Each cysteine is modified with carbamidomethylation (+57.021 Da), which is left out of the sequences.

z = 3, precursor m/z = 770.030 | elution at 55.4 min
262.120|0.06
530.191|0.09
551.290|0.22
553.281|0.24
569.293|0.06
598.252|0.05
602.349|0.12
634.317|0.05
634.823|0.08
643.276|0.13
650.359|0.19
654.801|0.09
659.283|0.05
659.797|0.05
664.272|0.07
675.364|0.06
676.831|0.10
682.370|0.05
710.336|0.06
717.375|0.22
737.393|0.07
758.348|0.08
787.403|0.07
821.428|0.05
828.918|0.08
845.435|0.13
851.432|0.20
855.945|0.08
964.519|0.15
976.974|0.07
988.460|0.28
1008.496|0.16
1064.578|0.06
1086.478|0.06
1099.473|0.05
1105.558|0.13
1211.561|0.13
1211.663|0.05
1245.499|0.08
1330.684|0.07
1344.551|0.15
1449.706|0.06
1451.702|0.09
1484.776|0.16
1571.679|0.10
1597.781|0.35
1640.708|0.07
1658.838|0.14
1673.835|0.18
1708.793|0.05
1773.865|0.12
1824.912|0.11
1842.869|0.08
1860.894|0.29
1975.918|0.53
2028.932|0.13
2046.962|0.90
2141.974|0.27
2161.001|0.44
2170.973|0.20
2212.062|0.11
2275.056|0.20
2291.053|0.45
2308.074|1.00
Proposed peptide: FNADSDSSHHFVLNSVGFATR
Match probability: 0.99
PTMs: none | Explained intensity: 54% | Cleavages seen: 13 of 20 | Neutral mass: 2307.068 Da | Residues whose order the peaks leave open: H9-F11, G17-R21
Assignments:
b2: 262.12
y5: 551.29
y6: 650.36
b12-NH3^2: 664.27
y7: 737.39
y8: 851.43
y9: 964.52
y18^2: 988.46
b11: 1245.50
y12-NH3: 1330.68
b12: 1344.55
y13: 1484.78
b14: 1571.68
b15-H2O: 1640.71
y15: 1658.84
y16: 1773.87
y17-H2O: 1842.87
y17: 1860.89
y18: 1975.92
y19-H2O: 2028.93
y19: 2046.96
y20: 2161.00
precursor: 2308.07

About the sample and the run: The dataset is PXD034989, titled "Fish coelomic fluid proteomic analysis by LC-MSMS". The digestion used trypsin. Recorded on timsTOF Pro.